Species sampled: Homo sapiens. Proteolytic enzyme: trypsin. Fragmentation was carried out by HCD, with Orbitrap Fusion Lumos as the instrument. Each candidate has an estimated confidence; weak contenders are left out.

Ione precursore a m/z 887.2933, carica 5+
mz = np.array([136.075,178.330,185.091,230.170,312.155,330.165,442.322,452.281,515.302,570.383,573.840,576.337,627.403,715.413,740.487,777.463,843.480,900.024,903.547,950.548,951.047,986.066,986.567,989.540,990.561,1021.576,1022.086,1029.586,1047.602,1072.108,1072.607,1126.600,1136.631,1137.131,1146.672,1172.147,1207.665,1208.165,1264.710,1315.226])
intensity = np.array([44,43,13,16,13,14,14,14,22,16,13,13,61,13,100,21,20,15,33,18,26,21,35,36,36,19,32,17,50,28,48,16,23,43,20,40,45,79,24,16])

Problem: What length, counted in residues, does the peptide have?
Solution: Residues: 38.

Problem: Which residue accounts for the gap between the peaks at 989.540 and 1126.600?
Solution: Here the gap is 137.060, a match for histidine (H) with its residue mass of 137.059.

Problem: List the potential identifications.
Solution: [TMT6plex]-VIQGLYSGVTTVELDTLAAETAATLTTK[TMT6plex]HPDYAILAAR (prob. 99%)

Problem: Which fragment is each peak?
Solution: Imm-Y at 136.08 | whole tag at 230.17 | internal TVE-18 at 312.16 | internal TVE at 330.17 | b2 at 442.32 | b3 at 570.38 | b4 at 627.40 | b5 at 740.49 | y7 at 777.46 | y13^2+ at 843.48 | y14^2+ at 900.02 | b6 at 903.55 | y15^2+ at 950.55 | y15^2+ isotope at 951.05 | y16^2+ at 986.07 | y16^2+ isotope at 986.57 | y9 at 989.54 | y17^2+ at 1021.58 | y17^2+ isotope at 1022.09 | b8-18 at 1029.59 | b8 at 1047.60 | y18^2+ at 1072.11 | y18^2+ isotope at 1072.61 | y10 at 1126.60 | y19^2+ at 1136.63 | y19^2+ isotope at 1137.13 | b9 at 1146.67 | y20^2+ at 1172.15 | y21^2+ at 1207.67 | y21^2+ isotope at 1208.17

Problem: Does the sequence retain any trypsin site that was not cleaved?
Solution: The missed-cleavage count is 1, with no cut after K28.